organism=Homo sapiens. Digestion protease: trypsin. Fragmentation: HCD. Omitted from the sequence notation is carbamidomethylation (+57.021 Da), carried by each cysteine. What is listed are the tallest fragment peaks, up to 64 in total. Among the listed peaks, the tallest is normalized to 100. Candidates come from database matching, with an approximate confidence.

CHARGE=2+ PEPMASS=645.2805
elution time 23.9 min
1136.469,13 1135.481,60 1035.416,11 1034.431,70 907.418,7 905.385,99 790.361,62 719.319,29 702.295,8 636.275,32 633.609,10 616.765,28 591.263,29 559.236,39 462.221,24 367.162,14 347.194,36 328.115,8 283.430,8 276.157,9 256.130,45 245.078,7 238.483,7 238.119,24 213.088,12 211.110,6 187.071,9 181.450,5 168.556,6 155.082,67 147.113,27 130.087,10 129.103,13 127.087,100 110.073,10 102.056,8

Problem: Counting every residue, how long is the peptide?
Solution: 12 amino acid residues.

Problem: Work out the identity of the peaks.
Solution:
102.056  imm(E)
127.087  a2
129.103  y1-H2O
130.087  y1-NH3
147.113  y1
155.082  b2
187.071  internal-DA
238.119  b3-H2O
245.078  internal-ED
256.130  b3
276.157  y2
347.194  y3
367.162  b4-H2O
462.221  y4
559.236  y10-H2O^2+
591.263  y5
616.765  y11^2+
636.275  prec-H2O^2+
702.295  y6-NH3
719.319  y6
790.361  y7
905.385  y8
1034.431  y9
1135.481  y10

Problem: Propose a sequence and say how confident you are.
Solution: GPTEDAQEDAEK, probability 0.99

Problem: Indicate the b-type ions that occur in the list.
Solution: b2 and b3.

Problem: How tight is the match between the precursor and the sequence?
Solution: Calculated m/z: 645.2782; error: +3.5 ppm.

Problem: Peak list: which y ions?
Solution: y1, y2, y3, y4, y5, y6, y7, y8, y9, y10 and y11.